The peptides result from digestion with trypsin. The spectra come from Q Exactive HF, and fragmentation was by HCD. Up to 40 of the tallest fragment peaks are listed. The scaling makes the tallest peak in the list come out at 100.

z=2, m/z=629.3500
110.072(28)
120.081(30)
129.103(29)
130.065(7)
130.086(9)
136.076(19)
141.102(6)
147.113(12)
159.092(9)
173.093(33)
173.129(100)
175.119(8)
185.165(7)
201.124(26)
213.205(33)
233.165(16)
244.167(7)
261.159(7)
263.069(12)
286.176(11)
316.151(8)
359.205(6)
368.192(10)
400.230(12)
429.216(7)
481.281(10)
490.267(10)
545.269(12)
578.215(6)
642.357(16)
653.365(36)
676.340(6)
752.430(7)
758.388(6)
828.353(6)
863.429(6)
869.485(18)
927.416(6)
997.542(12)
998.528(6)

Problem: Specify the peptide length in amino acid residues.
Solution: It contains 11 residues.

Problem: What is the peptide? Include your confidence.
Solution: FLQNIEIGPAR (0.99)

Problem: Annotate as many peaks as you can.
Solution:
m/z 120.081: Imm-F
m/z 869.485: y8
m/z 642.357: y6
m/z 233.165: a2
m/z 997.542: y9
m/z 400.230: y4
m/z 490.267: y9-18(2+)
m/z 175.119: y1
m/z 261.159: b2

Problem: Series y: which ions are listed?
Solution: y1, y4, y6, y8 and y9.

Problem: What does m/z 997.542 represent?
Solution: Ion: y9. m/z: 997.542. Corresponds to the last 9 residues (QNIEIGPAR), charge 1+.

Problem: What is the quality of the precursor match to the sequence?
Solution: We calculate m/z 629.3511, so the error is -1.8 ppm.

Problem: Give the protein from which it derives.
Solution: Integrin alpha-1 isoform X1 (itga1, A0A8M9QKV2), residues 192 to 202.